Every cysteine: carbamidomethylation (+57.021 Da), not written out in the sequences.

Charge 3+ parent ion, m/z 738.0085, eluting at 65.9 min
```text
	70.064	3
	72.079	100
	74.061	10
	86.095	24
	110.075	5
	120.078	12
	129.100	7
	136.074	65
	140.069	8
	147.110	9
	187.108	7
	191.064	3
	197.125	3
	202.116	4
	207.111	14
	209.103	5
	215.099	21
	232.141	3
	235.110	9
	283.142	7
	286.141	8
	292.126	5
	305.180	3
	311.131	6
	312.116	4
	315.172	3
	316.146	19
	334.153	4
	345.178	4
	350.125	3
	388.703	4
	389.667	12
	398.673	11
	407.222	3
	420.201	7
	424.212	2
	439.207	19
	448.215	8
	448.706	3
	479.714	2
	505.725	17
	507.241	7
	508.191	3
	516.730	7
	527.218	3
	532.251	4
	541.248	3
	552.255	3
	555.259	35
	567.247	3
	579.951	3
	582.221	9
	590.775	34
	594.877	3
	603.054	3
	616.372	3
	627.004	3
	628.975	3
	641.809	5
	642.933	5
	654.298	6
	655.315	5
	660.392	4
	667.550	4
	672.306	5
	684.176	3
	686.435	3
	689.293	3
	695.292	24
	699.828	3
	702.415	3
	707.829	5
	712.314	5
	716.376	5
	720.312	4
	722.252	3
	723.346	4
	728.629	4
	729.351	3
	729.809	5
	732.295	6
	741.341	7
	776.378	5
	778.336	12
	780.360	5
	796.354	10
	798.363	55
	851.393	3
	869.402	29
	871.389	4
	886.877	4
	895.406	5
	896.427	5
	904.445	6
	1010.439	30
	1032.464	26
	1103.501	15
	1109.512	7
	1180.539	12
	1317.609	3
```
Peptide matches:
- HADEEITVDVAYAGSFSDSAK (prob. 99%)
Calculated mass: 2210.9968 Da | Bond coverage: 16 of 20 | Protein match: ABC transporter (HFX_1477, I3R4M5) | Neutral mass: 2211.004 Da | Stretches of unproven order: H1-A2, D3-E5, S19-A20
Fragment ions: {"Imm-V": 72.079, "y1^2": 74.061, "Imm-L/I": 86.095, "Imm-Y": 136.074, "b2": 209.103, "internal DVA": 286.141, "internal YAG": 292.126, "y3": 305.180, "b7-18^2": 389.667, "b7^2": 398.673, "y4": 420.201, "b8-18^2": 439.207, "b8^2": 448.215, "b9^2": 505.725, "y5": 507.241, "y10^2": 516.730, "y11^2": 552.255, "b10^2": 555.259, "b5": 582.221, "b11^2": 590.775, "y6": 654.298, "b12^2": 672.306, "b6": 695.292, "y14-18^2": 699.828, "b13^2": 707.829, "y7": 741.341, "b7-18": 778.336, "y8-18": 780.360, "b7": 796.354, "y8": 798.363, "y9-18": 851.393, "y9": 869.402, "b8": 895.406, "b9": 1010.439, "y10": 1032.464, "y11": 1103.501, "b10": 1109.512, "b11": 1180.539, "y13": 1317.609}

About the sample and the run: The analysed material came from Haloferax mediterranei ATCC 33500. The enzyme used for digestion was trypsin. Fragmentation method: CID.